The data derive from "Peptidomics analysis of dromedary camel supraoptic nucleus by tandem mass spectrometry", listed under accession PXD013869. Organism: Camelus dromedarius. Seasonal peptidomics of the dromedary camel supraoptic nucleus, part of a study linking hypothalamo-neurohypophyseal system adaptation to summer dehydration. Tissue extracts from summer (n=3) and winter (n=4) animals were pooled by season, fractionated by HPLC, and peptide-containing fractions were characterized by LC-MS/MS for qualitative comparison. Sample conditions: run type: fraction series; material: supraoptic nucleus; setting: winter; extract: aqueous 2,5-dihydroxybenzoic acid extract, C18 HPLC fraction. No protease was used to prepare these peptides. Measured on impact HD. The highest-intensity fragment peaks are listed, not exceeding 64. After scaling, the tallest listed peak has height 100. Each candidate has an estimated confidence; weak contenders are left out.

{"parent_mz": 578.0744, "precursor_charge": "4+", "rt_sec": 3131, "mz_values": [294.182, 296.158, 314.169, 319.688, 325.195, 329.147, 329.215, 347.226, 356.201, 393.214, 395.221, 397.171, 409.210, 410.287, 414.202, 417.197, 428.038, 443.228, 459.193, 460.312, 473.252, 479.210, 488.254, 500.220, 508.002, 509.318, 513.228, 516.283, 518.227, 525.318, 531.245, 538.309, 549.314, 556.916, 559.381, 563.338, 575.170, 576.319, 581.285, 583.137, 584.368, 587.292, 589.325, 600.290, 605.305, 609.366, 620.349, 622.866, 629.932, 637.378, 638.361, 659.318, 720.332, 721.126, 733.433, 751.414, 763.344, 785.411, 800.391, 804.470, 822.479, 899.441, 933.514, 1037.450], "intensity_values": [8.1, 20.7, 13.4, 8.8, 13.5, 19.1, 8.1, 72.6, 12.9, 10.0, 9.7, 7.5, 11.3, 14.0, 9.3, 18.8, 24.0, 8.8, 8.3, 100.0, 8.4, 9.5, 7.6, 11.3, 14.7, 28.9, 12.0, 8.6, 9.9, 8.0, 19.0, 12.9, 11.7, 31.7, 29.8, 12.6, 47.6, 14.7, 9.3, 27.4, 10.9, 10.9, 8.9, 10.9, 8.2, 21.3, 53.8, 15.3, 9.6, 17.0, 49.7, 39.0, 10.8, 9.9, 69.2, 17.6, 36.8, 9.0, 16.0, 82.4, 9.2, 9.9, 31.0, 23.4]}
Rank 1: EAIPRALAENSGVKANEVISKL, probable, 90%
PTMs: none; Theoretical neutral mass: 2308.2751 Da; Precursor mass error: -2.8 ppm; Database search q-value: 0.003; Species: Camelus dromedarius
Ions assigned: b3-H2O 296.158 | b3 314.169 | b6++ 319.688 | int PRA 325.195 | y3-H2O 329.215 | y3 347.226 | b4-H2O 393.214 | y4 460.312 | int PRALA 509.318 | b5-H2O 549.314 | y5 559.381 | b12++ 605.305 | b6-H2O 620.349 | y12++ 622.866 | b6 638.361 | b7-H2O 733.433 | b8-H2O 804.470 | b8 822.479 | b9-H2O 933.514